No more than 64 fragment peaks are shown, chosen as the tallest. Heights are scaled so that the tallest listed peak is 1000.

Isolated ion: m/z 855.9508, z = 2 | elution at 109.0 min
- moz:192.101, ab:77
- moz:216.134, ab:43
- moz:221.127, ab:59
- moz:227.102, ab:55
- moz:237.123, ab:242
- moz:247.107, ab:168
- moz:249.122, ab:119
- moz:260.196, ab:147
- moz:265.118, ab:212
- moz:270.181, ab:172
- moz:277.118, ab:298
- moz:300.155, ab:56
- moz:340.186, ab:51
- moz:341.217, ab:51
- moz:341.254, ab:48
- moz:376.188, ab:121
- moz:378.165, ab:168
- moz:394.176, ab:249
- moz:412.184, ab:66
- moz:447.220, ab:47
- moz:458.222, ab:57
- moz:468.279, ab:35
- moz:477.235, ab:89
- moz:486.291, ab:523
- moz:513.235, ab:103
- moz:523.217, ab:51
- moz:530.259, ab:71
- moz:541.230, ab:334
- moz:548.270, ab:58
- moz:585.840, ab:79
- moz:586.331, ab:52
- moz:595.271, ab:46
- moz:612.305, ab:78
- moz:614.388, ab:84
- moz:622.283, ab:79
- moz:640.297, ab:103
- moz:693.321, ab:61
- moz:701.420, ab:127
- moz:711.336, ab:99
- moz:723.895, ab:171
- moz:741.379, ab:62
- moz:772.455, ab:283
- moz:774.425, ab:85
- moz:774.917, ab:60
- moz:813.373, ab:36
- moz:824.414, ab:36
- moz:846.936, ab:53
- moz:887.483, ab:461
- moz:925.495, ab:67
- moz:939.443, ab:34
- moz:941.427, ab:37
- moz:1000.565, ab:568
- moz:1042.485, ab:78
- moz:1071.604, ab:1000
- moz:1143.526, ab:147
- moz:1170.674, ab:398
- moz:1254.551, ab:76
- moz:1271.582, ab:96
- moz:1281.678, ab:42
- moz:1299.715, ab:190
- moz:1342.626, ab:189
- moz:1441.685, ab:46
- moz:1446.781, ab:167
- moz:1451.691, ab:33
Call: YTFEVALDASKPEIK [secure, 99%]
Mods: none | Calculated mass: 1709.8876 Da | Mass error: -0.3 ppm | Matched intensity: 82% | Protein match: Large ribosomal subunit protein uL23 (rplW, O66433) | Location: 29-43 | Organism: Aquifex aeolicus
Matched peaks:
- moz:192.101, ab:77, label:?
- moz:216.134, ab:43, label:internal SK
- moz:221.127, ab:59, label:internal TF-CO
- moz:227.102, ab:55, label:internal PE
- moz:237.123, ab:242, label:a2
- moz:247.107, ab:168, label:b2-H2O
- moz:249.122, ab:119, label:internal TF
- moz:260.196, ab:147, label:y2
- moz:265.118, ab:212, label:b2
- moz:270.181, ab:172, label:?
- moz:277.118, ab:298, label:internal FE
- moz:300.155, ab:56, label:internal EVA
- moz:340.186, ab:51, label:internal PEI
- moz:341.217, ab:51, label:?
- moz:341.254, ab:48, label:?
- moz:376.188, ab:121, label:internal FEV
- moz:378.165, ab:168, label:internal TFE
- moz:394.176, ab:249, label:b3-H2O
- moz:412.184, ab:66, label:b3
- moz:447.220, ab:47, label:internal FEVA
- moz:458.222, ab:57, label:?
- moz:468.279, ab:35, label:y4-H2O
- moz:477.235, ab:89, label:internal TFEV
- moz:486.291, ab:523, label:y4
- moz:513.235, ab:103, label:a4
- moz:523.217, ab:51, label:b4-H2O
- moz:530.259, ab:71, label:?
- moz:541.230, ab:334, label:b4
- moz:548.270, ab:58, label:?
- moz:585.840, ab:79, label:y11^2+
- moz:586.331, ab:52, label:?
- moz:595.271, ab:46, label:?
- moz:612.305, ab:78, label:a5
- moz:614.388, ab:84, label:y5
- moz:622.283, ab:79, label:b5-H2O
- moz:640.297, ab:103, label:b5
- moz:693.321, ab:61, label:b6-H2O
- moz:701.420, ab:127, label:y6
- moz:711.336, ab:99, label:b6
- moz:723.895, ab:171, label:y13^2+
- moz:741.379, ab:62, label:?
- moz:772.455, ab:283, label:y7
- moz:774.425, ab:85, label:y14^2+
- moz:774.917, ab:60, label:?
- moz:813.373, ab:36, label:?
- moz:824.414, ab:36, label:b7
- moz:846.936, ab:53, label:?
- moz:887.483, ab:461, label:y8
- moz:925.495, ab:67, label:?
- moz:939.443, ab:34, label:b8
- moz:941.427, ab:37, label:?
- moz:1000.565, ab:568, label:y9
- moz:1042.485, ab:78, label:?
- moz:1071.604, ab:1000, label:y10
- moz:1143.526, ab:147, label:?
- moz:1170.674, ab:398, label:y11
- moz:1254.551, ab:76, label:?
- moz:1271.582, ab:96, label:?
- moz:1281.678, ab:42, label:?
- moz:1299.715, ab:190, label:y12
- moz:1342.626, ab:189, label:?
- moz:1441.685, ab:46, label:?
- moz:1446.781, ab:167, label:y13
- moz:1451.691, ab:33, label:b13

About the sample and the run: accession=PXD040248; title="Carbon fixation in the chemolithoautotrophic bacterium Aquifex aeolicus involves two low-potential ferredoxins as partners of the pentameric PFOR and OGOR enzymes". Sample: Aquifex aeolicus. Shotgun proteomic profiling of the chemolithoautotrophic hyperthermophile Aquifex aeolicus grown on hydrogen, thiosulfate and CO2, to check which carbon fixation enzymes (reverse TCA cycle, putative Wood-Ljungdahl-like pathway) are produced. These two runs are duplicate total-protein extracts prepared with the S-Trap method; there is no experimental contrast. Sample details: strain: VF5; material: cells; medium: SME mineral medium with thiosulfate under H2/CO2; time: late exponential phase; extract: total protein extract (5% SDS), S-Trap digestion. Digest: trypsin. Instrument: Q Exactive (fragmentation by HCD).